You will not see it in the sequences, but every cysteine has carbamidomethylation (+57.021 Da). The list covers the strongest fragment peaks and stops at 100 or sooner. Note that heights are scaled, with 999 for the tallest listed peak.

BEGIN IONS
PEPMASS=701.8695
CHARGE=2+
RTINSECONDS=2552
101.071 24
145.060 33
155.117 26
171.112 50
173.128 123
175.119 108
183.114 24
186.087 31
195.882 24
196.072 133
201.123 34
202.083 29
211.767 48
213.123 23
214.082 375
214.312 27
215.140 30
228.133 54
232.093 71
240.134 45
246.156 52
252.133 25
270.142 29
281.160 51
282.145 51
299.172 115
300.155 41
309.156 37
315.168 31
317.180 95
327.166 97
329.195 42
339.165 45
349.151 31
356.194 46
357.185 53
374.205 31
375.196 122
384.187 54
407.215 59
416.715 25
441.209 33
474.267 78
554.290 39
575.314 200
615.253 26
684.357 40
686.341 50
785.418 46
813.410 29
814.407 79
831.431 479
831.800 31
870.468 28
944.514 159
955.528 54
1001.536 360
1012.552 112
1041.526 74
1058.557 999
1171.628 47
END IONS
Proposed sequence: GSSLGGLQQTVT[+27.9949]AR, probability 0.90
Modifications: formylation on T12
Chemical formula: C57H99N19O22
Theoretical neutral mass: 1401.7212 Da
Precursor mass error: +2.3 ppm
Matched intensity: 77%
Backbone bonds with an ion: 11 of 13
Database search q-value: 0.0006
Measured neutral mass: 1401.724 Da
Order not fixed by the main ion series: G1-S2
Annotation:
ion	m/z
y1	175.12
y2	246.16
y3	375.20
y4	474.27
y5	575.31
y7	831.43
y8	944.51
y9	1001.54
y10	1058.56
b2	145.06
b3	232.09
y3-18	357.19
y6-17	686.34
y7-17	814.41
y7-18^2	407.22
y10-17	1041.53
b3-18	214.08
b4-18	327.17
b5-18	384.19
b6-18	441.21
b7-18	554.29
internal-LG	171.11
internal-SL-28	173.13
internal-SL-18	183.11
internal-SL	201.12
internal-LGG	228.13
internal-VT[+27.9949]A-18	282.15
internal-GLQ	299.17
internal-VT[+27.9949]A	300.16
internal-SLGG	315.17
internal-GGLQ	356.19
Imm-Q	101.07

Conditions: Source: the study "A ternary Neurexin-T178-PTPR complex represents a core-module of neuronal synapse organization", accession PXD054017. Species listed for the study: Mus musculus and Rattus norvegicus. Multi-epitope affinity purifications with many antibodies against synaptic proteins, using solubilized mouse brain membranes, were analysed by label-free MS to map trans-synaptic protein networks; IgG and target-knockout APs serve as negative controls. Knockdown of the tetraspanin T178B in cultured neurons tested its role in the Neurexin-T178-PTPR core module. Experimental condition: genotype: T178B knockdown (shRNA); treatment: affinity purification with anti-PTPRS; method: Q Exactive HF-X, HCD top25. Peptides were produced with trypsin as the protease.